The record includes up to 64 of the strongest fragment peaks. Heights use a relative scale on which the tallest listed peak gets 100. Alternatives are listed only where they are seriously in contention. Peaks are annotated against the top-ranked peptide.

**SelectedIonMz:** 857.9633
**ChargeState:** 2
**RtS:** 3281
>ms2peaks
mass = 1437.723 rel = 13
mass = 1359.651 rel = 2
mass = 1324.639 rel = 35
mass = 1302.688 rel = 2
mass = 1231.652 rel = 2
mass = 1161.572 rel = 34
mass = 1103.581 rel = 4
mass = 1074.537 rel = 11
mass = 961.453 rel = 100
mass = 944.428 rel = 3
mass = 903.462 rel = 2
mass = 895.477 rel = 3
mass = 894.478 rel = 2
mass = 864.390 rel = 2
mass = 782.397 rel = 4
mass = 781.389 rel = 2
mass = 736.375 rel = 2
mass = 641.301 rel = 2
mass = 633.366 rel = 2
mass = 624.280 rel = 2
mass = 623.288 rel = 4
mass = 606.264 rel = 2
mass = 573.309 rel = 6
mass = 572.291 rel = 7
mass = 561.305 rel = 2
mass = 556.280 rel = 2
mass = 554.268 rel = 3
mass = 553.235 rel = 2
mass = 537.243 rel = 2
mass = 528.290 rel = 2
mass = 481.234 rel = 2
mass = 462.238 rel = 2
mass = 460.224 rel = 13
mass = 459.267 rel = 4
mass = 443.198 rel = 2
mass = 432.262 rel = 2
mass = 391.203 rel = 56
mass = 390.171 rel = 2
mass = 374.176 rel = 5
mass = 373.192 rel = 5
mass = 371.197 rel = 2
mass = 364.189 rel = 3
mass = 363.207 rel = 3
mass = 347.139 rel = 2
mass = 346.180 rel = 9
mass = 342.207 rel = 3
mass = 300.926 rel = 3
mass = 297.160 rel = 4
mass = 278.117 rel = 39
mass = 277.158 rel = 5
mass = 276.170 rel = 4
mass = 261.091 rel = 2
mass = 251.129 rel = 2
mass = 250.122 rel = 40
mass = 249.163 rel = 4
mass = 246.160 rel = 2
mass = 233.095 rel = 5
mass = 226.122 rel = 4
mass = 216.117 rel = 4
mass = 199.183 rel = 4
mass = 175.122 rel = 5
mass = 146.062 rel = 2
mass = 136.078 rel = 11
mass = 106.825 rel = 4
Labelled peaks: 175.122 (y1), 276.170 (y2), 391.203 (y3), 462.238 (y4), 561.305 (y5), 903.462 (y8), 1103.581 (y10), 1231.652 (y11), 1302.688 (y12), 342.207 (b3), 373.192 (y3-H2O), 374.176 (y3-NH3), 736.375 (y14-NH3(2+)), 199.183 (a2)
Best hit: IIDAAQSLDQVVADTR
Confidence in the match: 90%
Could also be: none found
PTMs: none
Theoretical neutral mass: 1713.8897 Da
Bond coverage: 10 of 15
Taxon: Leuconostoc gasicomitatum
Residues the ladder does not order: I1-D3, S7-L8, D9-V11

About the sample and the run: Sample details: material: bacterial cells; medium: meat simulation medium; time: exponential growth phase. Enzymatic digestion was performed using trypsin. The mass spectrometer used was Q Exactive HF-X, with HCD as the fragmentation method.